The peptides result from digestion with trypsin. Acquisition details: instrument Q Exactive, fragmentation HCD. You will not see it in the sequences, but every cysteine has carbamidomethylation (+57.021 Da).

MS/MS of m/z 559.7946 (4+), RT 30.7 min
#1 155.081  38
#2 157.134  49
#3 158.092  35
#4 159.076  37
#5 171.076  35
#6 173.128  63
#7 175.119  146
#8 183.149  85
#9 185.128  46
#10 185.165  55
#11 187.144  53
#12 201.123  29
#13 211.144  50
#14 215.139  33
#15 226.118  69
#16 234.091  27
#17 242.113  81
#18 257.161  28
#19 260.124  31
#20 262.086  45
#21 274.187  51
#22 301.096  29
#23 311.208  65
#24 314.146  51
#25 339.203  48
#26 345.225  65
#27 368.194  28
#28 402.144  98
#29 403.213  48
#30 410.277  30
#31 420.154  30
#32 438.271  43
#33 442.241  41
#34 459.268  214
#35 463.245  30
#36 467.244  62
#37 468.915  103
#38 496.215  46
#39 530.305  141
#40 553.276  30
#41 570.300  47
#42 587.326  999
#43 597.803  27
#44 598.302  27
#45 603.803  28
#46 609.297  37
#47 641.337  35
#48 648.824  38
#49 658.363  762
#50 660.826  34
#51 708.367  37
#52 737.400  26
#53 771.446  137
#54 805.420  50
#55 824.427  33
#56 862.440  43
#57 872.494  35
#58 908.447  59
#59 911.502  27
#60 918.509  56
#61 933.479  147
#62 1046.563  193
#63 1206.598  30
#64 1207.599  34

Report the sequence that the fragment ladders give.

The uncharged mass of the precursor at m/z 559.7946 (4+) is 2235.149 Da.

y ions in order from the C-terminus, measured from water plus a proton (19.018):
y1 175.119: +156.101 = R
y2 274.187: +99.068 = V
y3 345.225: +71.038 = A
y4 459.268: +114.043 = N
y5 530.305: +71.037 = A
y6 587.326: +57.021 = G
y7 658.363: +71.037 = A
y8 771.446: +113.083 = L/I
y9 872.494: +101.048 = T
The last y ion falls 1363.66 short of MH+, which corresponds to a gap, not read here

b ladder (N-terminus first), start = proton (1.007):
b(n) 226.118: +225.111 = a mass that would fit P + Q
b(n) 339.203: +113.085 = L/I
b(n) 438.271: +99.068 = V
b(n) 862.440: +424.169 = a gap, not read here
b(n) 933.479: +71.039 = A
b(n) 1046.563: +113.084 = L/I
b(n) 1206.598: +160.035 = C(+57.02)

Given the precursor mass, the b ion at 1206.598 and the y ion at 872.494 break bonds that are 158.07 apart: a mass that would fit A + S, or G + T

Result: {225.111}LV{424.169}ALC{158.07}TLAGANAVR, incomplete where a mass is shown. I and L are not distinguished.

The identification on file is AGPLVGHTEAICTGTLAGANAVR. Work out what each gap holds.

The gap of 225.111 is AGP, calculated 225.111.
The gap of 424.169 is GHTE, calculated 424.171.
The gap of 158.07 is TG, calculated 158.069.
Peptide mass: 2235.143 Da (calculated).

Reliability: 99%
Marked peaks: internal-GP 155.08, internal-AI-CO 157.13, y1-NH3 158.09, internal-TG 159.08, y1 175.12, internal-PL-CO 183.15, internal-AI 185.13, internal-TL-CO 187.14, internal-PL 211.14, internal-TL 215.14, b3 226.12, internal-CT-CO 234.09, internal-TGT-H2O 242.11, y2-NH3 257.16, internal-TGT 260.12, internal-CT 262.09, y2 274.19, a4 311.21, internal-AGAN 314.15, b4 339.20, y3 345.23, a5 410.28, internal-CTGT 420.15, b5 438.27, y4-NH3 442.24, y4 459.27, b10++ 467.24, y5 530.31, y6-NH3 570.30, y6 587.33, b12++ 603.80, y7-NH3 641.34, y7 658.36, y8 771.45, b9 862.44, y9 872.49, y10-H2O 911.50, b10 933.48, b11 1046.56, b12 1206.60, b12 iso1 1207.60